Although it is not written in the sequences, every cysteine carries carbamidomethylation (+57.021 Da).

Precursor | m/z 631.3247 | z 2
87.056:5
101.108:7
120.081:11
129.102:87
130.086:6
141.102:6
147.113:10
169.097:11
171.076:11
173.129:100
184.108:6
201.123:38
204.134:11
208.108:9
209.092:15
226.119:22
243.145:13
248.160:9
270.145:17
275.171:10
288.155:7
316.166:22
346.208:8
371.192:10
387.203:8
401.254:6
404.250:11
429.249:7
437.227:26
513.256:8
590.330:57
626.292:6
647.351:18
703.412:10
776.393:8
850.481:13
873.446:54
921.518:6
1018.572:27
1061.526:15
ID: SLSTPEGWGVTK
Probability correct: 0.99
Mods: none
Elemental formula: C56H88N14O19
Precursor error: -0.1 ppm
Share of listed intensity explained: 67%
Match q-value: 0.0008
Protein's organism: Dicentrarchus labrax
Neutral mass: 1260.635 Da
Termini: one end was not made by the enzyme
Stretches of unproven order: S1-L2, G9-V10
Fragment ions: immonium K 101.108 | y1-H2O 129.102 | y1-NH3 130.086 | y1 147.113 | a2 173.129 | b2 201.123 | y2 248.160 | b3-H2O 270.145 | b3 288.155 | b4-H2O 371.192 | y4 404.250 | y8 2+ 437.227 | y5 590.330 | PEGWGV internal 626.292 | y6 647.351 | y7 776.393 | y8 873.446 | y10 1061.526

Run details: Species sampled: Dicentrarchus labrax. Conditions of this sample: material: liver; time: 85 days of feeding. The digesting enzyme was trypsin. MS instrument: Q Exactive.